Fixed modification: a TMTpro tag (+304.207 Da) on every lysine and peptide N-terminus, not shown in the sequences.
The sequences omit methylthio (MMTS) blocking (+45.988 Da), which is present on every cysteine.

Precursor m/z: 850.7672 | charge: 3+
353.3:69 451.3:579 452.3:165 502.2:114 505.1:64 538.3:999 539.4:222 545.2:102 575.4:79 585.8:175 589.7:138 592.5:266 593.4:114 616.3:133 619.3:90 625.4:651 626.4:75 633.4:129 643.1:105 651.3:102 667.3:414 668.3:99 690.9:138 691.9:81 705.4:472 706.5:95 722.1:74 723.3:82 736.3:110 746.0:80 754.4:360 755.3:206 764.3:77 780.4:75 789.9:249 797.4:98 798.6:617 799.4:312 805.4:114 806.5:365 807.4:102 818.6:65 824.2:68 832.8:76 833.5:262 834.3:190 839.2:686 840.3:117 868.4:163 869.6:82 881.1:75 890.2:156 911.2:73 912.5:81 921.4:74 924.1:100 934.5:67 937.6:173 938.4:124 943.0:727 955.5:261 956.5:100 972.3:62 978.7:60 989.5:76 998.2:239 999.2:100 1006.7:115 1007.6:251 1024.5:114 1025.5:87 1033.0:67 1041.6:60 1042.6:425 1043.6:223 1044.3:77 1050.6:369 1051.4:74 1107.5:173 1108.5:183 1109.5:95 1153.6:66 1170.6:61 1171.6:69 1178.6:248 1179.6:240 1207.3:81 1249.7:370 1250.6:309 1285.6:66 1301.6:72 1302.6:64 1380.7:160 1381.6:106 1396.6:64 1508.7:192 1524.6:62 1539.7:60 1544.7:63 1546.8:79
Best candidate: STVLTN(deam)GEAAMQSSNSESK (95%)
Modified residues: deamidation on N6 | Elemental formula: C92[13C]14H178N24[15N]4O41S | Bond coverage: 15 of 18 | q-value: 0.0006 | Source protein: ATP-dependent RNA helicase DDX18 (DDX18, Q9NVP1) | Location: 90-108 | Protein's organism: Homo sapiens | Neutral mass: 2549.280 Da | Stretches of unproven order: S1-V3, G7-E8
Ion assignments: 451.3 (y1) | 452.3 (y1 isotope) | 538.3 (y2) | 539.4 (y2 isotope) | 585.8 (y8^2+) | 589.7 (b9^2+) | 592.5 (b3) | 593.4 (b3 isotope) | 616.3 (b10-H2O^2+) | 625.4 (b10^2+) | 651.3 (y9^2+) | 667.3 (y3) | 668.3 (y3 isotope) | 690.9 (b11^2+) | 705.4 (b4) | 706.5 (b4 isotope) | 746.0 (b12-H2O^2+) | 754.4 (y4) | 755.3 (y4 isotope) | 798.6 (b13^2+) | 806.5 (b5) | 807.4 (b5 isotope) | 868.4 (y5) | 869.6 (y5 isotope) | 921.4 (b6) | 955.5 (y6) | 956.5 (y6 isotope) | 1024.5 (y7-H2O) | 1041.6 (b18-H2O^2+) | 1042.6 (y7) | 1043.6 (y7 isotope) | 1050.6 (b18^2+) | 1107.5 (b8) | 1153.6 (y8-NH3) | 1170.6 (y8) | 1178.6 (b9) | 1249.7 (b10) | 1250.6 (b10 isotope) | 1301.6 (y9) | 1302.6 (y9 isotope) | 1380.7 (b11) | 1381.6 (b11 isotope) | 1508.7 (b12)

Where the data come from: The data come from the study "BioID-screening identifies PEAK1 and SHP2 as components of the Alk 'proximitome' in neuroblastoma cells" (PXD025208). Sample species: Homo sapiens. Experimental condition: strain: neuroblastoma cell line expressing inducible ALK-BirA*; material: cells; extract: streptavidin pull-down of biotinylated proteins. The digest was prepared with trypsin. Measured on Orbitrap Fusion Lumos (CID). Fragments were measured at unit resolution, so match them within 0.5 m/z.